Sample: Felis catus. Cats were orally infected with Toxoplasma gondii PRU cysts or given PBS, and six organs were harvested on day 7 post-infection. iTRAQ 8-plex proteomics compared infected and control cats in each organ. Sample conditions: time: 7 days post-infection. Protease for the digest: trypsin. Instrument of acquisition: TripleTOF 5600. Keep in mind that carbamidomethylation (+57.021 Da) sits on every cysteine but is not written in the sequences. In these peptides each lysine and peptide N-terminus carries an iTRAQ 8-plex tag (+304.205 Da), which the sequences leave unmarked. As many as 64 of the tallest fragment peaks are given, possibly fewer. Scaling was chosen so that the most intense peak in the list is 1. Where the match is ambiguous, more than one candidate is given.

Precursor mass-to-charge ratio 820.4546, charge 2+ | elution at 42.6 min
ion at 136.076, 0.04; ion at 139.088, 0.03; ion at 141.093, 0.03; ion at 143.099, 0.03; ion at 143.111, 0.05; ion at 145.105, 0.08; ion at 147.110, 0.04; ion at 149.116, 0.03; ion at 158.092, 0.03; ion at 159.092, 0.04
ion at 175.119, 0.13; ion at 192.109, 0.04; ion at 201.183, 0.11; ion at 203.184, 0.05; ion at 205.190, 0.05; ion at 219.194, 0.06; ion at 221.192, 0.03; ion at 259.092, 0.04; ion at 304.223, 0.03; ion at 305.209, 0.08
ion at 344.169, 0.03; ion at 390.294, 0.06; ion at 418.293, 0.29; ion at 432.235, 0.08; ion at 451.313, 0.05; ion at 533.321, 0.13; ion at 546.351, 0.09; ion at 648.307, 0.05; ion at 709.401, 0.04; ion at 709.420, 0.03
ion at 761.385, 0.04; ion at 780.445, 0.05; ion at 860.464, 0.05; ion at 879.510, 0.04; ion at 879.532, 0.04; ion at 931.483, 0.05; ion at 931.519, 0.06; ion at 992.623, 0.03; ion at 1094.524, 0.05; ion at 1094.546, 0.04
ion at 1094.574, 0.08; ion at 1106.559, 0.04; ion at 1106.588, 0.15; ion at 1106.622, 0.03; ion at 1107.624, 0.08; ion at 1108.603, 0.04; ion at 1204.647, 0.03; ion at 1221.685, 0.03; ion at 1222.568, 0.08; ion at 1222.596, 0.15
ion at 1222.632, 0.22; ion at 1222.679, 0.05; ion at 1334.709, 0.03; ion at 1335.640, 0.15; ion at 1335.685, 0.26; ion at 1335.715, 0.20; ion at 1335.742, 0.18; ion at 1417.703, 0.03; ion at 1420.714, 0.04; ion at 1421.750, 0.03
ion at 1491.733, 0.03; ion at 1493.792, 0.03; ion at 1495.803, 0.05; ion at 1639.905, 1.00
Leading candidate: LQYAVISEAWR
Confidence: very high
Close rivals: none
Modified residues: only the fixed ones; Chemical formula: C69[13C]7H118N19[15N]O20; Precursor error: -5.5 ppm; Cleavages seen: 8 of 10; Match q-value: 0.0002; Species: Felis catus; Order taken from the database: S7-E8, A9-W10
Assignments: immonium Y 136.076 | y1-NH3 158.092 | immonium W 159.092 | y1 175.119 | y2-NH3 344.169 | a1 390.294 | b1 418.293 | y3 432.235 | b2 546.351 | y5 648.307 | b3 709.420 | y6 761.385 | b4 780.445 | y7 860.464 | b5 879.532 | y8 931.483 | b6 992.623 | y9 1094.574 | y10 1222.632 | parent 1639.905